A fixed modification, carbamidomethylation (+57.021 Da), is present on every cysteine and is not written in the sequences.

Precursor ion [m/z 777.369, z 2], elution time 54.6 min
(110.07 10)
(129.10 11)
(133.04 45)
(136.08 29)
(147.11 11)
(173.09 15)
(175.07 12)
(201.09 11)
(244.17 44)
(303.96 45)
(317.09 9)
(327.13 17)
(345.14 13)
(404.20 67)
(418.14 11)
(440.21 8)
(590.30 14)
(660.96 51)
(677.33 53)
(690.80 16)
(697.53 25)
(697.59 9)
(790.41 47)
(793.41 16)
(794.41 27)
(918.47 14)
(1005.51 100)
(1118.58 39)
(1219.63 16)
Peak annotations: y1-H2O = 129.10, C(cam) immonium = 133.04, y1 = 147.11, b2 = 175.07, y2 = 244.17, b3-H2O = 317.09, y3 = 404.20, b4-H2O = 418.14, y5 = 590.30, y6 = 677.33, y7 = 790.41, y8 = 918.47, y9 = 1005.51, y10 = 1118.58, y11 = 1219.63
Proposed sequence: SSCTLSQLSSVCPK (high)
Molecular formula: C62H108N18O24S2
Monoisotopic mass: 1552.7225 Da
Explained intensity: 63%
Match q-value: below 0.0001
Source protein: Helicase-like transcription factor (Hltf, Q6PCN7)
Position in protein: 370-383
Residues the ladder does not order: S10-V11

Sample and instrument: Sampled organism(s): Mus musculus. Conditions of this sample: strain: mHippoE-2; material: hippocampal cell line lysate; extract: RNA pulldown, streptavidin-agarose, biotin elution. Proteins were subjected to digestion with trypsin. Instrument used: Q Exactive HF.